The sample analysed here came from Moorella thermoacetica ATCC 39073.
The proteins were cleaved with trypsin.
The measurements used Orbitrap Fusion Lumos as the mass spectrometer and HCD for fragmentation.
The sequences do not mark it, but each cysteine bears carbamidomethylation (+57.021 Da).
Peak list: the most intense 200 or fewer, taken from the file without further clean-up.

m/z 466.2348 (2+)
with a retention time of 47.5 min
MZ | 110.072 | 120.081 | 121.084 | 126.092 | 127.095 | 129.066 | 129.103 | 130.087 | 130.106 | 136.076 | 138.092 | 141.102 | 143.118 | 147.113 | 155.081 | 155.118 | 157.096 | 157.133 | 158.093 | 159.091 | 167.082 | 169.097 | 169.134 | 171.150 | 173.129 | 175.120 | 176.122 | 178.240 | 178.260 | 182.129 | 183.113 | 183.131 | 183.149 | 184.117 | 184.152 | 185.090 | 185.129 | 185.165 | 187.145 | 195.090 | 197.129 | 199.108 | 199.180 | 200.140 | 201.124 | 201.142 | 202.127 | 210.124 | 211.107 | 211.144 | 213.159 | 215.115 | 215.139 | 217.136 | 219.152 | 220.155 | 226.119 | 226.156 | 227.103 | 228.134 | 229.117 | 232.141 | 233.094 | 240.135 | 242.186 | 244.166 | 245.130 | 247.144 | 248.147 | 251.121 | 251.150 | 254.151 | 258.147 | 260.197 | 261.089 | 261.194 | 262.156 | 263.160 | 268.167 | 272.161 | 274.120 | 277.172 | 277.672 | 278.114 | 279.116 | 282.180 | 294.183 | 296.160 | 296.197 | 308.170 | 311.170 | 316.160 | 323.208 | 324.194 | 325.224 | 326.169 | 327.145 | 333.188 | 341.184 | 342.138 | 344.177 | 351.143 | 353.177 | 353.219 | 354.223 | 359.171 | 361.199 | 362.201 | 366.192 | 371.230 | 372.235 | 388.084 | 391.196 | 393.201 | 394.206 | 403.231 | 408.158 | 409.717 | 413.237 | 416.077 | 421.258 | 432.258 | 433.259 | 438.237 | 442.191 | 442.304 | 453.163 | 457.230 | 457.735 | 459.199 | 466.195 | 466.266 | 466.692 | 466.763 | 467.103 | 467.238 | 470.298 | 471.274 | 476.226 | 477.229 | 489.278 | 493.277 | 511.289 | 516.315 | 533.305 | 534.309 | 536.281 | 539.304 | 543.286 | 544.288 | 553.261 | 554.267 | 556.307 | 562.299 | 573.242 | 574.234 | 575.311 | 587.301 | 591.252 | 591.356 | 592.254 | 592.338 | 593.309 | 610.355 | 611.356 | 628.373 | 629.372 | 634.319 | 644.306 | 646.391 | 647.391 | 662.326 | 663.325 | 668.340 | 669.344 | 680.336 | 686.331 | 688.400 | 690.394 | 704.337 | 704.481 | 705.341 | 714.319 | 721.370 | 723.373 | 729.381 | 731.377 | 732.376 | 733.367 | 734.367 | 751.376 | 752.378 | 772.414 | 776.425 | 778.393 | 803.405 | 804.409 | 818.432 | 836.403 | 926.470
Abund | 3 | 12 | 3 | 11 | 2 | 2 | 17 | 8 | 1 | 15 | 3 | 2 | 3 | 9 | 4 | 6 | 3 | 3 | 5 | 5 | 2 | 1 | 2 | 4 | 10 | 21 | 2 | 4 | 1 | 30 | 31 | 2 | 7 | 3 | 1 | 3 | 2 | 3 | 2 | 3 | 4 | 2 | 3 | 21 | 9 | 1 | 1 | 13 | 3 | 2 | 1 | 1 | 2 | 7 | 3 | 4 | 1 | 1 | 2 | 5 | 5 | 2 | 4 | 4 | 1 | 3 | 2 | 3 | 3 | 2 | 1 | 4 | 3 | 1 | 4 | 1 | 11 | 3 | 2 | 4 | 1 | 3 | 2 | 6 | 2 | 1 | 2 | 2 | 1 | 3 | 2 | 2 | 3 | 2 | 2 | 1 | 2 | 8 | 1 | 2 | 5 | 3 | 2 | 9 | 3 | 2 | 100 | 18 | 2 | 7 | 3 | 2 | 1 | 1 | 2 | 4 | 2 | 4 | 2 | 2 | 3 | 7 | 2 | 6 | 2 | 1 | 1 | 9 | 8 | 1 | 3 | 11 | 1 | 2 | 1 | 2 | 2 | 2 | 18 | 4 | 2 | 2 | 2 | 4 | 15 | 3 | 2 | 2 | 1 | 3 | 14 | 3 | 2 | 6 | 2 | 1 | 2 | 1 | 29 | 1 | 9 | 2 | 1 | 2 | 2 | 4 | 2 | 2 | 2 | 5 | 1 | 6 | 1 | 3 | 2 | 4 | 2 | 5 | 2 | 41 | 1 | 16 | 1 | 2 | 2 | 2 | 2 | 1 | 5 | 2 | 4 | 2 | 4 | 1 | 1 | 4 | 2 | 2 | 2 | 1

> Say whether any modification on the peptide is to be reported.
Nope.

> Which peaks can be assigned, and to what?
175.120 = y1 | 361.199 = y2 | 476.226 = y3 | 591.252 = y4 | 704.337 = y5 | 803.405 = y6 | 228.134 = b2 | 158.093 = y1-NH3 | 459.199 = y3-NH3 | 573.242 = y4-H2O | 686.331 = y5-H2O | 393.201 = y6-H2O++ | 210.124 = b2-H2O | 211.107 = b2-NH3 | 323.208 = b3-H2O | 324.194 = b3-NH3 | 438.237 = b4-H2O | 553.261 = b5-H2O | 200.140 = a2 | 457.230 = prec-H2O++ | 185.165 = VL-CO internal | 201.124 = LD-CO internal | 213.159 = VL internal | 229.117 = LD internal | 159.091 = W immonium | 176.122 = y1 isotope | 201.142 = a2 isotope | 202.127 = LD-CO internal isotope | 362.201 = y2 isotope | 457.735 = prec-H2O++ isotope | 477.229 = y3 isotope | 554.267 = b5-H2O isotope | 592.254 = y4 isotope | 705.341 = y5 isotope | 804.409 = y6 isotope

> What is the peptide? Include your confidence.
{"QVLDDWR": "very high"}

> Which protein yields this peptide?
L-seryl-tRNA(Sec) selenium transferase (selA, Q2RFK3), residues 39 to 45.